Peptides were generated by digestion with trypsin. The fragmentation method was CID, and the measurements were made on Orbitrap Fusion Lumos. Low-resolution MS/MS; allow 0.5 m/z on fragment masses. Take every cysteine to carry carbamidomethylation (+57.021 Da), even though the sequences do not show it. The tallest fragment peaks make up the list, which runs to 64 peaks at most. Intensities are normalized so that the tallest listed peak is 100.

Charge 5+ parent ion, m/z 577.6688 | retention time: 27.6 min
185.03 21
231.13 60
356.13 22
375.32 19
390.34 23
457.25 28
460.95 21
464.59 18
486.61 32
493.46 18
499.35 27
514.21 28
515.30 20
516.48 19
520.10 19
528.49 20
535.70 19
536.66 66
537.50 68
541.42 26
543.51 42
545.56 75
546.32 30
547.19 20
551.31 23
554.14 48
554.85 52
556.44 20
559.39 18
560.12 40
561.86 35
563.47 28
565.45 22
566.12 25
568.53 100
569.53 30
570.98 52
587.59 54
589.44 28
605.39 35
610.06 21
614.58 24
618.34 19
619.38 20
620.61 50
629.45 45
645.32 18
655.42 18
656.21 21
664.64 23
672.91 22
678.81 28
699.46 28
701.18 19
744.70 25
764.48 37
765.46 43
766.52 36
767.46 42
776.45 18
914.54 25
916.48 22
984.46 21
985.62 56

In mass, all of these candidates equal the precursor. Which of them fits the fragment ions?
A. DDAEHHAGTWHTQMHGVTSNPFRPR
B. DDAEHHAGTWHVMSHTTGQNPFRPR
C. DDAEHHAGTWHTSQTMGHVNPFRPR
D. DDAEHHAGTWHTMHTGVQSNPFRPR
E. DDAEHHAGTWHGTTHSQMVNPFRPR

Answer: B
How many b and y ions match? 9 for A, 18 for B, 9 for C, 6 for D and 7 for E.

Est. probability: 99%
Peak identities:
| m/z | ion |
|---|---|
| 231.13 | b2 |
| 543.51 | y14^3 |
| 587.59 | y10^2 |
| 629.45 | b11^2 |
| 678.81 | b12^2 |
| 699.46 | y12^2 |
| 744.70 | b13^2 |
| 776.45 | b7 |
| 914.54 | y7 |